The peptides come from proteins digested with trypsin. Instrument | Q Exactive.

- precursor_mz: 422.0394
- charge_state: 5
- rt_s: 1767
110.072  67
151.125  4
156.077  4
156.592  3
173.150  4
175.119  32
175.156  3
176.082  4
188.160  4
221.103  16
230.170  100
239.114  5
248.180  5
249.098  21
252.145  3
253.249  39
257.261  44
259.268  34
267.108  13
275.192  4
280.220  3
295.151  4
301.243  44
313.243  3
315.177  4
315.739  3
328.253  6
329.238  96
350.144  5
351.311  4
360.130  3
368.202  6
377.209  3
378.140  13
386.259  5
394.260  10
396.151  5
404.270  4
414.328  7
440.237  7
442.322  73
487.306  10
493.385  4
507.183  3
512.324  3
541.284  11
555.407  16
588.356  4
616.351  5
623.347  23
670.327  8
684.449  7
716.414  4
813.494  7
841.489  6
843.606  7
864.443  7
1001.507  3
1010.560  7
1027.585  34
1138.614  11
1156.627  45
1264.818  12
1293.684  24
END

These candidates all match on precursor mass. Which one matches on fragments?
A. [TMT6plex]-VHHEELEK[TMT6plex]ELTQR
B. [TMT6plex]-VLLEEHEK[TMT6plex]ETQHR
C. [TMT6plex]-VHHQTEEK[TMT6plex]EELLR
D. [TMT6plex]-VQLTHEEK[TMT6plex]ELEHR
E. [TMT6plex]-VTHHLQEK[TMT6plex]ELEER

[TMT6plex]-VLLEEHEK[TMT6plex]ETQHR, listed as B.

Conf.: 99%
Labelled peaks: immonium H 110.072, y2++ 156.592, y1+ 175.119, tag ion 230.170, EH-CO internal 239.114, EH-H2O internal 249.098, EH internal 267.108, y2-NH3+ 295.151, a1+ 301.243, b1+ 329.238, EEH-H2O internal 378.140, EEH internal 396.151, a2+ 414.328, y3+ 440.237, b2+ 442.322, EK[TMT6plex] internal 487.306, y4+ 541.284, b3+ 555.407, K[TMT6plex]ET internal 588.356, EK[TMT6plex]E internal 616.351, y5+ 670.327, b4+ 684.449, K[TMT6plex]ETQ internal 716.414, b5+ 813.494, y6-NH3+ 1010.560, y6+ 1027.585, y7-H2O+ 1138.614, y7+ 1156.627, y8+ 1293.684